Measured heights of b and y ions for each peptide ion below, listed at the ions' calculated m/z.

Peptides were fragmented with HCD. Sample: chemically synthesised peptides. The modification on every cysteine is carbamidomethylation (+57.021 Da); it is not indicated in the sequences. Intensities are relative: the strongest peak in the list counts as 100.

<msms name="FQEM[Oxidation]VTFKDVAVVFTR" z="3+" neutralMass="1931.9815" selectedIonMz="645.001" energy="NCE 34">
<m_z>175.119 261.655 276.134 276.167 405.177 423.235 514.250 517.803 522.303 552.212 571.763 621.372 641.861 651.281 691.396 692.409 752.328 764.913 791.477 829.418 829.435 893.464 899.397 906.504 1034.599 1142.519 1181.668 1282.715 1381.784</m_z>
<int>21.8 0.7 47.1 18.4 8.8 38.0 1.5 13.8 72.2 7.4 11.0 61.9 11.8 1.8 11.1 100.0 2.8 10.3 41.7 29.9 29.9 5.9 2.1 77.3 35.1 4.6 21.7 18.2 4.7</int>
<ann>"y1" "y4++" "b2" "y2" "b3" "y3" "b8++" "y9++" "y4" "b4" "b9++" "y5" "y11++" "b5" "y12++" "y6" "b6" "y13++" "y7" "b14++" "y14++" "y15++" "b7" "y8" "y9" "b9" "y10" "y11" "y12"</ann>
</msms>

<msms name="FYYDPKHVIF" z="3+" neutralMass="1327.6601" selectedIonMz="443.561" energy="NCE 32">
<m_z>166.086 279.170 311.139 370.726 476.222 509.771 515.298 525.756 589.229 591.303 643.393 814.377 855.472 951.436 1018.536 1050.504</m_z>
<int>100.0 15.5 45.3 33.4 5.4 19.5 5.9 1.2 6.6 1.7 5.7 1.7 5.1 4.6 2.1 3.6</int>
<ann>"y1" "y2" "b2" "y6++" "b7++" "y8++" "y4" "b8++" "b4" "y9++" "y5" "b6" "y7" "b7" "y8" "b8"</ann>
</msms>

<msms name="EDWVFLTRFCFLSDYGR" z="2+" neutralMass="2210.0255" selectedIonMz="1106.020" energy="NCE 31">
<m_z>175.119 245.077 395.204 431.156 530.225 597.263 857.415 983.985 1017.446 1041.499 1047.526 1164.514 1614.777 1816.836</m_z>
<int>15.2 2.9 100.0 15.6 6.7 3.6 3.4 91.5 6.6 10.0 3.1 9.4 2.9 24.3</int>
<ann>"y1" "b2" "y3" "b3" "b4" "y5" "y7" "y15++" "y8" "y16++" "b8" "y9" "b12" "b14"</ann>
</msms>